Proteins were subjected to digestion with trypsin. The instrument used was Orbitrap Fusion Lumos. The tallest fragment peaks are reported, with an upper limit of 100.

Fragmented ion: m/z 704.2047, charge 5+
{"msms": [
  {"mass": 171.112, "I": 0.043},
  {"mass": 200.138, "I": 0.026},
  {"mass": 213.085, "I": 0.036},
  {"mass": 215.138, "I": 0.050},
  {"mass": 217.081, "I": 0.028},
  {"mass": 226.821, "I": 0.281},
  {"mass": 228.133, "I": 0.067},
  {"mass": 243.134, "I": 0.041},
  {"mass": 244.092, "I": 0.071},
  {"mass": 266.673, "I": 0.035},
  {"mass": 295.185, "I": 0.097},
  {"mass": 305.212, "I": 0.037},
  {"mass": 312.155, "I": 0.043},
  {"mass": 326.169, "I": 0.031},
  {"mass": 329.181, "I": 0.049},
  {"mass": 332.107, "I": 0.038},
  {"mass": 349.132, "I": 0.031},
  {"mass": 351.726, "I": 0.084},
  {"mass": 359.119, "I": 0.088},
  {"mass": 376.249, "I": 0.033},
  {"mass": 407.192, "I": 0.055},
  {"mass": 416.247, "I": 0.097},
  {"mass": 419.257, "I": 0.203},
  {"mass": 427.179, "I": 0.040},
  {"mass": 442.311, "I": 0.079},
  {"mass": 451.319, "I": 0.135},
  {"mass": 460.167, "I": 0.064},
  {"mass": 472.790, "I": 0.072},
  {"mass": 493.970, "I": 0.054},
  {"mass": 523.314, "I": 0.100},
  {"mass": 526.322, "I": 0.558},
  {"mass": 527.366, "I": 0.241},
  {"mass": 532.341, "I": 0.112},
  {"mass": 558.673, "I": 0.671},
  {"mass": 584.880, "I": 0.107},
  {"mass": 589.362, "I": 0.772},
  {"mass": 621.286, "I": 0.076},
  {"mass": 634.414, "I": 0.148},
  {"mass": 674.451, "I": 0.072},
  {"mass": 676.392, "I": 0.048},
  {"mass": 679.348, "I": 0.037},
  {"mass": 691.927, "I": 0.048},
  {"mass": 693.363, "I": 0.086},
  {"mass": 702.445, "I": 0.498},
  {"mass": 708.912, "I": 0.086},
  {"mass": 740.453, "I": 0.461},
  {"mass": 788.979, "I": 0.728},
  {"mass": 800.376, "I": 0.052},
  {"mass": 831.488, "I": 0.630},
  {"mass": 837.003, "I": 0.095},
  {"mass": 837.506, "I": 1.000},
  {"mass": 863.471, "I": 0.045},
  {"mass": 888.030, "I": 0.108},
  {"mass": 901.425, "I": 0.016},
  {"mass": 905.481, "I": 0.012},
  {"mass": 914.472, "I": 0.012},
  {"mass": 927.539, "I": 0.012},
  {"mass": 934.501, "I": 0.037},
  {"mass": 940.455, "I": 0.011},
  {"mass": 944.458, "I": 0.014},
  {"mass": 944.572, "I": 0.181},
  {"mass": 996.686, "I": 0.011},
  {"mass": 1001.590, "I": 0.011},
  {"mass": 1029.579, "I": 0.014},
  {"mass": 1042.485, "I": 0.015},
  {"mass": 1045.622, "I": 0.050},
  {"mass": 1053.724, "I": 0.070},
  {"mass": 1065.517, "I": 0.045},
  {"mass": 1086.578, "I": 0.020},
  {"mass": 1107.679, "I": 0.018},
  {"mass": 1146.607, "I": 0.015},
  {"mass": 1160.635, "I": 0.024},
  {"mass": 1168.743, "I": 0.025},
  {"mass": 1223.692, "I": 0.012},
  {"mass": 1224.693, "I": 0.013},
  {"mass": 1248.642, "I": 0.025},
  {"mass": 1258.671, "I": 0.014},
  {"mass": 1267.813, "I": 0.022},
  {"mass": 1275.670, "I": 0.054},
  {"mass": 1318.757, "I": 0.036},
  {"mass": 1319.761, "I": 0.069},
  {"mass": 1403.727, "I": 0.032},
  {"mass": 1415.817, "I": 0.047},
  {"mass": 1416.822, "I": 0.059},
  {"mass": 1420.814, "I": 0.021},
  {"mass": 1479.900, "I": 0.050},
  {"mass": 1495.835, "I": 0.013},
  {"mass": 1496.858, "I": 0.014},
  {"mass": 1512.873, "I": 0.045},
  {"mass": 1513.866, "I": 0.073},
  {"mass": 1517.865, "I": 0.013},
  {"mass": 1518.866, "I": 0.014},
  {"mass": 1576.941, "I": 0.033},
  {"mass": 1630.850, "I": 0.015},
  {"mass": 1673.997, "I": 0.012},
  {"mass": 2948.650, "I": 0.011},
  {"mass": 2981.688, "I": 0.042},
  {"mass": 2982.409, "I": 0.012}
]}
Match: (tmtpro)-NLGIELTDDQLNITPPPDVNGLK(tmtpro)K(tmtpro)
Est. probability: 0.99
Elemental formula: C138[13C]21H265N33[15N]6O48; Monoisotopic mass: 3516.0021 Da; Explained intensity: 35%; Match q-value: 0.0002; Observed mass: 3515.987 Da; Stretches of unproven order: L11-N12, I13-N20, G21-L22
Interpreted peaks: cleaved tag = 305.212, internal PDV = 312.155, internal NIT = 329.181, internal TDD = 332.107, internal DDQ = 359.119, internal PPPD = 407.192, b1 = 419.257, y2^2+ = 442.311, y1 = 451.319, internal TDDQ = 460.167, y4^2+ = 527.366, b2 = 532.341, b3 = 589.362, a4 = 674.451, b4 = 702.445, b5 = 831.488, b6-NH3 = 927.539, b6 = 944.572, b7 = 1045.622, y4 = 1053.724, b8 = 1160.635, b9 = 1275.670, b10 = 1403.727, b12 = 1630.850